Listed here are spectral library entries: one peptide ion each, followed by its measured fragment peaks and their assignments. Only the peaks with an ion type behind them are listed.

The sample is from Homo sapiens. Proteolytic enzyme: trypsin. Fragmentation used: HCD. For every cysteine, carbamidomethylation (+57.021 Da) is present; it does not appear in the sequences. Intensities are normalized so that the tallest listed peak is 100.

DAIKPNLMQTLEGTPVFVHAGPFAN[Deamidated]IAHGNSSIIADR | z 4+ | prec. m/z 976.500
120.081 51 F immonium
175.119 59 y1
212.102 36 internal PN
300.154 37 b3
325.186 32 internal PNL
535.268 48 y10^2
604.324 24 b11-H2O^2
752.418 15 b7
761.408 25 y7
797.748 47 y23^3
833.434 30 y16-H2O^2
870.932 74 y17^2
875.450 29 y8
906.446 58 y18^2
932.481 55 y9
966.461 23 y19-NH3^2
971.996 28 parent-H2O^4
972.239 36 parent-NH3^4
1024.513 35 y20^2
1069.529 44 y10
1098.040 58 y21^2
1112.565 25 b10
1140.567 39 y11
1159.248 23 y33^3
1159.582 55 y33^3 isotope
1196.110 100 y23^2
1275.156 39 y25^2
1325.665 26 b25^2
1339.658 45 y26^2
1740.857 15 y17
Chance of being right: 99%

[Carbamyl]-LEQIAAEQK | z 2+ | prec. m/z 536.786
129.102 98 a1
130.086 10 y1-NH3
147.113 15 y1
157.097 47 b1
240.098 29 internal EQ-H2O
257.161 19 y2-H2O
258.108 48 internal EQ
258.145 31 a2
272.124 8 internal AAE
275.171 36 y2
286.139 26 b2
329.145 8 internal AEQ
353.182 13 internal EQI-H2O
371.192 29 internal EQI
385.213 14 y7-H2O^2
386.203 37 a3
397.173 8 b3-NH3
400.181 9 internal AAEQ
404.213 18 y3
414.198 16 b3
458.223 6 y4-NH3
475.251 53 y4
527.282 7 b4
529.261 7 y5-NH3
546.288 100 y5
659.372 53 y6
769.421 11 y7-H2O
770.403 24 y7-NH3
787.430 19 y7
898.463 8 y8-H2O
916.474 28 y8
Chance of being right: 99%

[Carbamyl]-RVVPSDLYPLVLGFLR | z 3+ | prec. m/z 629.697
120.080 3 F immonium
136.075 60 Y immonium
143.117 2 internal LG-CO
171.112 3 internal LG
175.119 8 y1
183.149 23 internal PL-CO
185.164 2 internal LV-CO
211.143 25 internal PL
213.160 2 internal LV
270.179 1 internal VLG
271.175 3 y2-NH3
282.108 2 internal PSD-H2O
282.155 2 b2-NH3
288.202 2 y2
300.118 4 internal PSD
310.211 13 internal PLV
318.181 3 internal LGF
398.249 10 b3
405.726 1 b7^2
413.203 2 internal PSDL
418.244 1 y3-NH3
423.295 3 internal PLVL
435.269 4 y3
457.793 17 y8^2
475.265 2 y4-NH3
487.257 2 b8^2
492.291 36 y4
535.783 3 b9^2
582.338 1 b5
605.374 38 y5
627.384 1 internal PLVLGF
679.343 2 b6-H2O
680.334 11 b6-NH3
697.360 92 b6
704.442 44 y6
782.446 1 a7
793.420 7 b7-NH3
810.443 64 b7
817.526 20 y7
897.548 3 y8-NH3
914.578 100 y8
945.512 17 a8
956.482 7 b8-NH3
973.506 40 b8
1077.644 4 y9
1183.639 5 b10
Chance of being right: 99%